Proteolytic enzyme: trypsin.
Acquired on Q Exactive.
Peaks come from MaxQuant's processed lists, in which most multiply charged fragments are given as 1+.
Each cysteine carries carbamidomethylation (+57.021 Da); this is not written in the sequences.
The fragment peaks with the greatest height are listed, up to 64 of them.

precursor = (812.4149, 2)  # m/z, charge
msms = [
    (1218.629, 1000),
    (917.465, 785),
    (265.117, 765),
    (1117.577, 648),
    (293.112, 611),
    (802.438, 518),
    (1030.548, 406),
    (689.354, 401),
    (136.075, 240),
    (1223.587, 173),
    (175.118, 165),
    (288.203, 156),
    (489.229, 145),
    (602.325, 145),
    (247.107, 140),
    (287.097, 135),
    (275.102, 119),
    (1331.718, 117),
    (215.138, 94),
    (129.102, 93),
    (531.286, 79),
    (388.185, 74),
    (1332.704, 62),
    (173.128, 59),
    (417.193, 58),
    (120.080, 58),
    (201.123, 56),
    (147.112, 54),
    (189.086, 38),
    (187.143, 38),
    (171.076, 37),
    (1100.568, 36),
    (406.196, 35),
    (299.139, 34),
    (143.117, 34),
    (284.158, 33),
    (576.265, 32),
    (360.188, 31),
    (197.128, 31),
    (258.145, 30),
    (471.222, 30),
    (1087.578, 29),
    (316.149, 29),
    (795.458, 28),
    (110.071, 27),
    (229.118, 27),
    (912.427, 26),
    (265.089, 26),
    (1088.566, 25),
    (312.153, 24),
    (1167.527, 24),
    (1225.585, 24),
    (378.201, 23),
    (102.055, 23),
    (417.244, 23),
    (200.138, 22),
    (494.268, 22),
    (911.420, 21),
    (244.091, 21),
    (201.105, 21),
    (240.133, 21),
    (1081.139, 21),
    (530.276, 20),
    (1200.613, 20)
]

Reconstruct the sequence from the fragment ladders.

Neutral precursor mass: 1622.815 Da, from m/z 812.4149 at charge 2+.

y series, C-terminal end first, starting from the mass of water plus a proton (19.018):
y1 175.118: +156.100 = R
y2 288.203: +113.085 = L/I
y3 417.244: +129.041 = E
y4 531.286: +114.042 = N
y5 602.325: +71.039 = A
y6 689.354: +87.029 = S
y7 802.438: +113.084 = L/I
y8 917.465: +115.027 = D
y9 1030.548: +113.083 = L/I
y10 1117.577: +87.029 = S
y11 1218.629: +101.052 = T
y12 1331.718: +113.089 = L/I
Taking the last y ion from MH+ leaves 292.10 = possibly E + Y

Beginning at a proton (1.007), read the b ions from the N-terminus:
b2 293.112: +292.105 = possibly E + Y
b3 406.196: +113.084 = L/I

Together the steps give <gap 292.105>LTSLDLSANELR, with each open stretch written as its mass. L is written for L/I.

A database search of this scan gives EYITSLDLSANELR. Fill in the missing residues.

The gap of 292.105 is EY, calculated 292.106.
Whole peptide: calculated 1622.815 Da, measured 1622.815.

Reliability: 99%
Fragment annotation: a1+ at 102.06; immonium Y at 136.08; int TS-H2O at 171.08; int SL-CO at 173.13; y1+ at 175.12; int IT-CO at 187.14; int TS at 189.09; int IT-H2O at 197.13; int SL at 201.12; int IT at 215.14; int LD at 229.12; int NE at 244.09; a2+ at 265.12; b2-H2O+ at 275.10; y2+ at 288.20; b2+ at 293.11; int SLD at 316.15; a3+ at 378.20; b3-H2O+ at 388.19; b3+ at 406.20; int TSLD at 417.19; y3+ at 417.24; b4-H2O+ at 489.23; y4+ at 531.29; b5-H2O+ at 576.27; y5+ at 602.33; y6+ at 689.35; y7+ at 802.44; y8+ at 917.47; y9+ at 1030.55; y10+ at 1117.58; y11-H2O+ at 1200.61; y11+ at 1218.63; y12+ at 1331.72